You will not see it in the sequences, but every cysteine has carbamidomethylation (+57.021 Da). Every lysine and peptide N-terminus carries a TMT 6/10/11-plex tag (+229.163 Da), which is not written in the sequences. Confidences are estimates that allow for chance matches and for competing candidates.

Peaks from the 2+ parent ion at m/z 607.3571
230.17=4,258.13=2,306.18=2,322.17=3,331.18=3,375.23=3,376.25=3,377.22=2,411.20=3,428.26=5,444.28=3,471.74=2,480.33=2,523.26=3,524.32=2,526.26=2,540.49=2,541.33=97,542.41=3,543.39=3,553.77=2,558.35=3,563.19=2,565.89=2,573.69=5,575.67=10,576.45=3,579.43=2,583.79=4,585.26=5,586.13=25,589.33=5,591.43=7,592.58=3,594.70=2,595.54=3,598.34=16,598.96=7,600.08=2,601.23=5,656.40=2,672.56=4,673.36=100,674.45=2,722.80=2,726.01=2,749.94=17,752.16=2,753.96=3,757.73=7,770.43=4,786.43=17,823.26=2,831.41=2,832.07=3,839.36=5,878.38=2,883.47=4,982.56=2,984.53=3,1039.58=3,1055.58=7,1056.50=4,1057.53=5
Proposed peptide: TINDLPVGR
Confidence in the match: 50%
Not ruled out: TLNDLPVGR (50%)
I/L variants: identical fragment masses.
Fragment annotation, taking the likeliest candidate: 411.20 y4-17 | 428.26 y4 | 444.28 b2 | 541.33 y5 | 542.41 y5 isotope | 558.35 b3 | 598.34 precursor-18^2+ | 673.36 b4 | 674.45 b4 isotope | 770.43 y7 | 786.43 b5 | 982.56 b7 | 1039.58 b8

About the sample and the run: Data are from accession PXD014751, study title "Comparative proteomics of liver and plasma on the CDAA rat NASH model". The biological source of the sample is Rattus norvegicus. Recorded for this sample: strain: Han Wistar (RjHan:WI); time: 12 weeks on diet; diet: CDAA and CSAA animals mixed in one TMT plex. The sample was digested using trypsin. Mass spectrometer: Orbitrap Fusion Lumos. Fragmentation method: CID. Low-resolution MS/MS; allow 0.5 m/z on fragment masses.